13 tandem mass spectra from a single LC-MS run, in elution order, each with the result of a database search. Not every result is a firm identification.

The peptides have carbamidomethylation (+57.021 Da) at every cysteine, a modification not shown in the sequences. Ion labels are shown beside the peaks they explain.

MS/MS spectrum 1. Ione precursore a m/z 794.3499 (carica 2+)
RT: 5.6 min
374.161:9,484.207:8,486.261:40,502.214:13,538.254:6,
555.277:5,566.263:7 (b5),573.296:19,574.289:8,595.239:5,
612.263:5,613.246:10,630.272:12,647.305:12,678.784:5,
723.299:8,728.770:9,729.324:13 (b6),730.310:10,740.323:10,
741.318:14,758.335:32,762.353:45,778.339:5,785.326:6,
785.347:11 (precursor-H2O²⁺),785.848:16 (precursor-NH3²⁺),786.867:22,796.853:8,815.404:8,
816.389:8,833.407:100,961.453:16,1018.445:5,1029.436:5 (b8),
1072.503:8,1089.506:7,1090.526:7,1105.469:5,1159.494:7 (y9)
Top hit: LNNSHYYHM[Oxidation]AHGK (prob. 50%)

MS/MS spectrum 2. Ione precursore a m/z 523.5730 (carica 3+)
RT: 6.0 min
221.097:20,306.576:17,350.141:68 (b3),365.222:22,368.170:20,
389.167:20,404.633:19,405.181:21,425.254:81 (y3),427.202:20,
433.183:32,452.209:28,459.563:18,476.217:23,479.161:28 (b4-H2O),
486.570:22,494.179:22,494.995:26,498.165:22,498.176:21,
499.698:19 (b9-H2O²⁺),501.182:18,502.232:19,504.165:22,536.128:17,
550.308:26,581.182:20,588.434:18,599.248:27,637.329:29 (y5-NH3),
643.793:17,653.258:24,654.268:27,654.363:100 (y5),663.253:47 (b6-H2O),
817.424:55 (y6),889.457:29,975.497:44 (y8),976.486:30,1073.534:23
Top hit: EHT[Dehydrated]M[Oxidation]PSAYTQHLR (prob. 25%); E[Dehydrated]HTM[Oxidation]PSAYTQHLR (prob. 15%)

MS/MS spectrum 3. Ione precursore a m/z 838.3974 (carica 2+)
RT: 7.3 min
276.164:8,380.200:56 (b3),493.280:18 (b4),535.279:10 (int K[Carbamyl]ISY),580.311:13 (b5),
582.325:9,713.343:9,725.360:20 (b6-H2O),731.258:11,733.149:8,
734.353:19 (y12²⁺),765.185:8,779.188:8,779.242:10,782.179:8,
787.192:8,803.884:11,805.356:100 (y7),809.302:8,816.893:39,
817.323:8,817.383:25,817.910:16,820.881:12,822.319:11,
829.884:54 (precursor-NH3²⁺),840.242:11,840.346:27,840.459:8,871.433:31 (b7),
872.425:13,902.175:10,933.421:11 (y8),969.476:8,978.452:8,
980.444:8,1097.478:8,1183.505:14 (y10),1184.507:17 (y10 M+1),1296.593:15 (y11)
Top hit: AHK[Carbamyl]ISYQPSSTEER (prob. 35%)

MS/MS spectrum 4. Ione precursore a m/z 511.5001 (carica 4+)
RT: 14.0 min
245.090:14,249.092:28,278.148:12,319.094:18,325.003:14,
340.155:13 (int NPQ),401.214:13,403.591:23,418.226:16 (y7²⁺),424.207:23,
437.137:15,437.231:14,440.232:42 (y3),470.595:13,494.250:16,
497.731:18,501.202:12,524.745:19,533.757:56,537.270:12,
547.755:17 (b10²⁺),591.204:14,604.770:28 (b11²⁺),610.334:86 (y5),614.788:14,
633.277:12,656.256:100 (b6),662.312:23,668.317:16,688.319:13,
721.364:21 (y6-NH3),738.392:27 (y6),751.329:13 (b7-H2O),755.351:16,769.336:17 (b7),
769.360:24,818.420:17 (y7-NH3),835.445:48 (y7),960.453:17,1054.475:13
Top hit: HQSTSDLLT[Dehydrated]ENPQVAQHR (prob. 25%); HQSTSDLLTE[Dehydrated]NPQVAQHR (prob. 15%)

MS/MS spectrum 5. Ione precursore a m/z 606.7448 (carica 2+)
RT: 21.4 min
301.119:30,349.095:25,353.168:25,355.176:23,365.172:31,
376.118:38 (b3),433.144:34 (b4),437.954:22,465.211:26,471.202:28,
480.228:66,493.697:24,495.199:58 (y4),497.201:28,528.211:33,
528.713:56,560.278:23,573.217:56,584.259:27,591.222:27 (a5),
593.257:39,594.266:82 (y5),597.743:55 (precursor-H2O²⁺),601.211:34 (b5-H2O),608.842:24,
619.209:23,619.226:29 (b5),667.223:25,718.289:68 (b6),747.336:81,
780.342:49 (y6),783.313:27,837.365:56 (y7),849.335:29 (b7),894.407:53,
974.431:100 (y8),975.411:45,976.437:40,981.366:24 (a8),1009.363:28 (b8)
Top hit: SEHGWVMCGK, carrying a sodium ion in place of a proton (+21.982 Da) at an undetermined site (prob. 90%)

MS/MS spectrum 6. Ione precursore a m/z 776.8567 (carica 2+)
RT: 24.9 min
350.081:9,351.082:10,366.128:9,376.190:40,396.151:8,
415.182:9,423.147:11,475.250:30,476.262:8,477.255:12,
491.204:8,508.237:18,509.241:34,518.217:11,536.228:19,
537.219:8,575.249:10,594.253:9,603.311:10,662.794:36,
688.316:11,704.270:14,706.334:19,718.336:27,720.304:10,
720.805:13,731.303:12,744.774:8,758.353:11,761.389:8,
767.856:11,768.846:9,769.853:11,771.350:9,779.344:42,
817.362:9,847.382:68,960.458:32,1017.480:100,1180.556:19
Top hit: no peptide assigned

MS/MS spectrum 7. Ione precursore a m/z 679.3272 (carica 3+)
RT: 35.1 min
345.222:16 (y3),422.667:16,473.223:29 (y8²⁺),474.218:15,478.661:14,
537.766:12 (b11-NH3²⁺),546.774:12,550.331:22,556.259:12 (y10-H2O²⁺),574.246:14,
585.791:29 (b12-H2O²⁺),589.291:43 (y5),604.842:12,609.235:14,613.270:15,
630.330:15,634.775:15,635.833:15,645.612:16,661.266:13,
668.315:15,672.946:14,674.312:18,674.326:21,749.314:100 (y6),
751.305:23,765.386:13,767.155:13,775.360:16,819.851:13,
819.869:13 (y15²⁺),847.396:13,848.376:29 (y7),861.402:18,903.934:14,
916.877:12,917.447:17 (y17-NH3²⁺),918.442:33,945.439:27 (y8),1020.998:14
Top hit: NALVSHLDGTT[Dehydrated]PVCEDIGR (prob. 10%); NALVSHLDGT[Dehydrated]TPVCEDIGR (prob. 10%); NALVS[Dehydrated]HLDGTTPVCEDIGR (prob. 10%); NALVSHLD[Dehydrated]GTTPVCEDIGR (prob. 5%)

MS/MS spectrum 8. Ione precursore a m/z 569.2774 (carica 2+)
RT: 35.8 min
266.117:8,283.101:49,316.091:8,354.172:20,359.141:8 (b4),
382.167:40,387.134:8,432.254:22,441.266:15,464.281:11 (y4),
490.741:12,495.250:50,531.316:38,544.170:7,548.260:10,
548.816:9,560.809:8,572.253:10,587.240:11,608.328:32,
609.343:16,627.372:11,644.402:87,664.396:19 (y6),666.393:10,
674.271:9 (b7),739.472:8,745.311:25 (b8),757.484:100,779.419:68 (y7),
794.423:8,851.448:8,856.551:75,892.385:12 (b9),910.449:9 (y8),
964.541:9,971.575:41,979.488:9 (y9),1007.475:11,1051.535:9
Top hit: SAS[Dehydrated]MDSLAFVK (prob. 60%); S[Dehydrated]ASMDSLAFVK (prob. 25%)

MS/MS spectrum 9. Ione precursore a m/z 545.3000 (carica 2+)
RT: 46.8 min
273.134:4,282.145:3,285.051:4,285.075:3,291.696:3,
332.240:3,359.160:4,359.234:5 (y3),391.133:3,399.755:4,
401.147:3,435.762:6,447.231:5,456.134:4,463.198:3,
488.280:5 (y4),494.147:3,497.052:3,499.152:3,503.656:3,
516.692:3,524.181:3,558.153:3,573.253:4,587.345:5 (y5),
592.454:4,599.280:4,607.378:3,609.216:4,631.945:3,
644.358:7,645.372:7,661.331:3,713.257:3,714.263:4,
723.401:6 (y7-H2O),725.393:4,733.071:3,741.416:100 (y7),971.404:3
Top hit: GYKPGVEAIR (prob. 35%)

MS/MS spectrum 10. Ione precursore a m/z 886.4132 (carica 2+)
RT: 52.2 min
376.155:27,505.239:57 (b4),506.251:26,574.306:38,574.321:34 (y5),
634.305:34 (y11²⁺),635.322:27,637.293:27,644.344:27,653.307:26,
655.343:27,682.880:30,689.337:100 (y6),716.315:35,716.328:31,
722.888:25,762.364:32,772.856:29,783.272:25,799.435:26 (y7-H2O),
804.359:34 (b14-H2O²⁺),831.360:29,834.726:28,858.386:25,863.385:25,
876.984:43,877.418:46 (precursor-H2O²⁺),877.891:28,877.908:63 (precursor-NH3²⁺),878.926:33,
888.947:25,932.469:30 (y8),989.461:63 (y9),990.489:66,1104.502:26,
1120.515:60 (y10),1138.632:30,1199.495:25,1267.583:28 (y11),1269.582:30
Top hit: PMLYFMGDKDGQLEK (prob. 60%)

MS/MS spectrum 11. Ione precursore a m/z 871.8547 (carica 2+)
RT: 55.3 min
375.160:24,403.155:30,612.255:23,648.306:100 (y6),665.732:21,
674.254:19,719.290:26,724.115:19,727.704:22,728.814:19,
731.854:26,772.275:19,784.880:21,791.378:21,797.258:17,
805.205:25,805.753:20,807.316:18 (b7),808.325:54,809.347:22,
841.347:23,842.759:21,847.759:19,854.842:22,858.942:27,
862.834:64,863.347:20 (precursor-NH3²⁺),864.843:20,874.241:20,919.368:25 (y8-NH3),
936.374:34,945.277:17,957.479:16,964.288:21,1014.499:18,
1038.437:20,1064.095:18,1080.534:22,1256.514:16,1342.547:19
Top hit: CELTDSTQCPGTSMR (prob. 60%)

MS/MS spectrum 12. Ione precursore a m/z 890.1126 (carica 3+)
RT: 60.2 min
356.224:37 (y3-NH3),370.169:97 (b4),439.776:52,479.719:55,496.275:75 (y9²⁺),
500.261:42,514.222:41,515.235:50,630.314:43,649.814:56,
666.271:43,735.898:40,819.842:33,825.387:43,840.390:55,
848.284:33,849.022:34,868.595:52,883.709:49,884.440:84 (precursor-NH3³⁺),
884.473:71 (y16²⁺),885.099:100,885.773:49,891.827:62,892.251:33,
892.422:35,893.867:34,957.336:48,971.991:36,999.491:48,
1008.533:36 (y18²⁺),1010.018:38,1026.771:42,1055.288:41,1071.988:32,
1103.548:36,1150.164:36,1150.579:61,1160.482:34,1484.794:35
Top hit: PGSQPGEFTLGNIQNHPGLTSYVVR (prob. 40%)

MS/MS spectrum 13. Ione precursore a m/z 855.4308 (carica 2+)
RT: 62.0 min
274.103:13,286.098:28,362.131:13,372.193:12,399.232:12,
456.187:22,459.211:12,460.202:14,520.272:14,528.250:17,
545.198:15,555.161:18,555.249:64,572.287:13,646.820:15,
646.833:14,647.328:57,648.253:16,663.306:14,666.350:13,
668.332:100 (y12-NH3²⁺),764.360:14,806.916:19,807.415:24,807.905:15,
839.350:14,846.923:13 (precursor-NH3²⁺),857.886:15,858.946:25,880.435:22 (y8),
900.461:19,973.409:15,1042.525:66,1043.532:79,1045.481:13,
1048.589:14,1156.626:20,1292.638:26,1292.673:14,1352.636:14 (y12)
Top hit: LMLCALQTIYGAEAR (prob. 35%); PGDWVIPANAGLGTWR (prob. 20%)

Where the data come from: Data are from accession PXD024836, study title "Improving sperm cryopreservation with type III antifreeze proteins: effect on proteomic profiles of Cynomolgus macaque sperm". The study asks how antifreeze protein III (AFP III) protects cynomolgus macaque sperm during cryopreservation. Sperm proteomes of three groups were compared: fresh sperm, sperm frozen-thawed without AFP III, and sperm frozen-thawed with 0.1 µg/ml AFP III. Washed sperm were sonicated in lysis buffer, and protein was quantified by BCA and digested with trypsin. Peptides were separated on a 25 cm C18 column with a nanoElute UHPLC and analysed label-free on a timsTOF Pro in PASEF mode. Digestion enzyme: trypsin. Tandem mass spectra were obtained on timsTOF Pro.